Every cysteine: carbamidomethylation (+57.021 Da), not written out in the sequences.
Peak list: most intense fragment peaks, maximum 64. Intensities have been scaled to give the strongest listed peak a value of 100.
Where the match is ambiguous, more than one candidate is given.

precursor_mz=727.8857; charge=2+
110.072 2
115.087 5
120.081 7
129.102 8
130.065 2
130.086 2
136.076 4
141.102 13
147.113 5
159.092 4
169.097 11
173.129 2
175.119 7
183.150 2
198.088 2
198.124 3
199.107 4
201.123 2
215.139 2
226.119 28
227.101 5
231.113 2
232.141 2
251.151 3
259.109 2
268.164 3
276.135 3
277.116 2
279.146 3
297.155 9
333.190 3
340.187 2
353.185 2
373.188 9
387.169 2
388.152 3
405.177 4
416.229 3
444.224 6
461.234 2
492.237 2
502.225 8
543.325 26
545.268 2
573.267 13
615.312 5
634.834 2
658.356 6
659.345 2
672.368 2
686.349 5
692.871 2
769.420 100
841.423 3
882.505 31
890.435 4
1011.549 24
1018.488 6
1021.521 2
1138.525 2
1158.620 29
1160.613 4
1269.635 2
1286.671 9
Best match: APQFELPEPLTGR (99%)
PTMs: none
Formula: C66H103N17O20
Precursor error: +0.2 ppm
Explained intensity: 81%
Bonds covered: 10 of 12
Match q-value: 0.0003
Protein's organism: Brachypodium distachyon
Residues the ladder does not order: A1-P2, P9-L10
Matched peaks:
* 120.08 = F immonium
* 141.10 = a2
* 169.10 = b2
* 175.12 = y1
* 198.12 = internal PQ-CO
* 199.11 = internal PE-CO
* 215.14 = internal LT
* 226.12 = internal PQ
* 227.10 = internal PE
* 232.14 = y2
* 259.11 = internal FE-H2O
* 276.14 = internal QF
* 277.12 = internal FE
* 279.15 = b3-H2O
* 297.16 = b3
* 333.19 = y3
* 340.19 = internal ELP
* 373.19 = internal PQF
* 387.17 = internal QFE-H2O
* 405.18 = internal QFE
* 416.23 = a4
* 444.22 = b4
* 543.33 = y5
* 545.27 = a5
* 573.27 = b5
* 615.31 = internal PQFEL
* 634.83 = y11-H2O++
* 658.36 = a6
* 672.37 = y6
* 686.35 = b6
* 769.42 = y7
* 882.51 = y8
* 1011.55 = y9
* 1158.62 = y10
* 1286.67 = y11

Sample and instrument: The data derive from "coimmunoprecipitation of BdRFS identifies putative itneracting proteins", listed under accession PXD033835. Biological source: Brachypodium distachyon. Conditions of this sample: material: leaf; health: healthy; extract: co-immunoprecipitation eluate, in-gel trypsin digest. Peptides were generated by digestion with trypsin. MS used: Q Exactive HF. Fragments with a clear isotope pattern were recalculated as singly charged ions.